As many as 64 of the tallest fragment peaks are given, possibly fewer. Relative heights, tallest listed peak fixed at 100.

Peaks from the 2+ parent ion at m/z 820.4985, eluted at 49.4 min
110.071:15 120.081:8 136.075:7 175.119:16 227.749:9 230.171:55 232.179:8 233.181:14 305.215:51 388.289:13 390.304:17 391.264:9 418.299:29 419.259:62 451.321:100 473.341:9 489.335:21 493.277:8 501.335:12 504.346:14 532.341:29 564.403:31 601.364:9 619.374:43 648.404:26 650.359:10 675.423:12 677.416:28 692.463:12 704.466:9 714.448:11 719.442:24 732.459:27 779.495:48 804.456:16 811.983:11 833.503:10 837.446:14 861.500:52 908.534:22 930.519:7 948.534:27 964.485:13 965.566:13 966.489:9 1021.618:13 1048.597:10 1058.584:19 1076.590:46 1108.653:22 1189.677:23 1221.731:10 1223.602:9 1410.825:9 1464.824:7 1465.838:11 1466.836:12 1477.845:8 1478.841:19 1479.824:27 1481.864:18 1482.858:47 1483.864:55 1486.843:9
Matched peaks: 305.215 is whole tag, 391.264 is a1+, 419.259 is b1+, 451.321 is y1+, 504.346 is a2+, 532.341 is b2+, 564.403 is y2+, 601.364 is b3-H2O+, 619.374 is b3+, 692.463 is y3+, 704.466 is a4+, 714.448 is b4-H2O+, 732.459 is b4+, 779.495 is y4+, 811.983 is p-NH3++, 833.503 is a5+, 861.500 is b5+, 908.534 is y5+, 930.519 is b6-H2O+, 948.534 is b6+, 1021.618 is y6+, 1048.597 is a7+, 1058.584 is b7-H2O+, 1076.590 is b7+, 1108.653 is y7+, 1189.677 is b8+, 1221.731 is y8+
Suggested sequence: (+304.21)-NLSLESQIK(+304.21)
Certainty: high
Modifications: a TMTpro tag on the N-terminus and a TMTpro tag on K9; Chemical formula: C60[13C]14H128N14[15N]4O22; Precursor mass error: +1.4 ppm; Backbone bonds with an ion: 8 of 8; Protein match: ORC ubiquitin ligase 1 (OBI1, Q5W0B1); Residues: 117-125; Measured neutral mass: 1638.982 Da; Order taken from the database: none

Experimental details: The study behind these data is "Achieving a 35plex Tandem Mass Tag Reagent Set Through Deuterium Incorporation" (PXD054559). This sample is of Homo sapiens origin. Enzymatic digestion was performed using trypsin. Fragmentation used: HCD.